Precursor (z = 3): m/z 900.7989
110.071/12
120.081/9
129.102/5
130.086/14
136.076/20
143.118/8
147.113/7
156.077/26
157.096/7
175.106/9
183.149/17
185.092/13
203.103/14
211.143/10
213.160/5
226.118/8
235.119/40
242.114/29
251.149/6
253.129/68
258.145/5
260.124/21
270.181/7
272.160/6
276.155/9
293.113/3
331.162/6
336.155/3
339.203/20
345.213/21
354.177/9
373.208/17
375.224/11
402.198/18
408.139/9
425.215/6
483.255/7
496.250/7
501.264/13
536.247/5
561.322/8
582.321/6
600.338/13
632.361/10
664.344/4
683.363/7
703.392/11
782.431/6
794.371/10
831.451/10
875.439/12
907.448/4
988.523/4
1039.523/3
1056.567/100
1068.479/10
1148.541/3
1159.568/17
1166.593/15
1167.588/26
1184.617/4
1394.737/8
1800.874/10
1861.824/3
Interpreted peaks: 129.102 y1-H2O | 130.086 y1-NH3 | 136.076 Imm-Y | 147.113 y1 | 175.106 a2 | 183.149 internal PI-CO | 185.092 b2-H2O | 203.103 b2 | 211.143 internal PI | 226.118 internal QP | 258.145 y2-H2O | 270.181 internal AVV | 272.160 y5-H2O(2+) | 276.155 y2 | 293.113 internal YE | 331.162 b3 | 339.203 internal PIQ | 354.177 internal QPQ | 375.224 y3 | 402.198 b4 | 408.139 internal YED | 425.215 internal PQQA | 483.255 b5-H2O | 496.250 internal PQQAA | 501.264 b5 | 561.322 y5 | 582.321 b6-H2O | 600.338 b6 | 632.361 y6 | 703.392 y7 | 831.451 y8 | 1039.523 y10-NH3 | 1056.567 y10 | 1167.588 y11-NH3 | 1184.617 y11
Peptide matches:
* TTQAVVVSLYEDPIQPQQAASVVEK	probable, 90%
PTMs: none
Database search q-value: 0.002
Neutral mass: 2699.375 Da
Order not shown by the fragments: V7-I14, P16-Q17, S21-V22

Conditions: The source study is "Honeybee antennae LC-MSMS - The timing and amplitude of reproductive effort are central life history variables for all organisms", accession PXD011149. Organism of origin: Apis mellifera. The sample was digested using trypsin. The instrument used was Q Exactive.